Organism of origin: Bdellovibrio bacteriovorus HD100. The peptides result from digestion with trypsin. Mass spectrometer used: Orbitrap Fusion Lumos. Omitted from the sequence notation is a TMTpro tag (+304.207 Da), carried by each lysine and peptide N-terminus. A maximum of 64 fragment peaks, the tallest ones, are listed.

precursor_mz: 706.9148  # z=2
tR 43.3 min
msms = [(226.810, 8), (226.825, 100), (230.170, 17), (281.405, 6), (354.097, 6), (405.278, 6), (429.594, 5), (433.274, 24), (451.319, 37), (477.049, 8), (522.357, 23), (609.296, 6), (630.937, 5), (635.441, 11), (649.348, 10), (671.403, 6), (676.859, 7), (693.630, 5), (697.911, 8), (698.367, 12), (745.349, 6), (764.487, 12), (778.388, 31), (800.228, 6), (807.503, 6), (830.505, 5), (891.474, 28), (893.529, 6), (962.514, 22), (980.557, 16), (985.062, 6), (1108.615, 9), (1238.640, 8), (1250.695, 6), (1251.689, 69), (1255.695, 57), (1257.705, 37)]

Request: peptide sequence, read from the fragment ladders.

The precursor at m/z 706.9148, charge 2+, has a neutral mass of 1411.815 Da.

y series, read from the C-terminus, starting from water plus a proton (19.018):
y1 451.319: +432.301 = K(+304.21)
y2 522.357: +71.038 = A
y3 635.441: +113.084 = L/I
y4 764.487: +129.046 = E
y5 893.529: +129.042 = E
y6 980.557: +87.028 = S
Spacing between the final y ion and MH+: 432.27 = Q with the terminal +304.21

Stepping through the b ions from the N-terminus, beginning from a proton (1.007):
b1 433.274: +432.267 = Q with the terminal +304.21
b3 649.348: +216.074 = a gap that may be C + L/I, or D + T, or E + S (this step gives no order)
b4 778.388: +129.040 = E
b5 891.474: +113.086 = L/I
b6 962.514: +71.040 = A
Taking water and the last b ion from MH+ leaves 432.30 = K(+304.21)

The matched peptide reads QSEELAK and has a calculated mass of 1411.817 Da. The mass differences alone cannot distinguish L from I.

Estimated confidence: 0.99
Matched peaks: a1 405.278, b1 433.274, y1 451.319, y2 522.357, y3 635.441, b3 649.348, p-H2O++ 697.911, y4 764.487, b4 778.388, b5 891.474, y5 893.529, b6 962.514, y6 980.557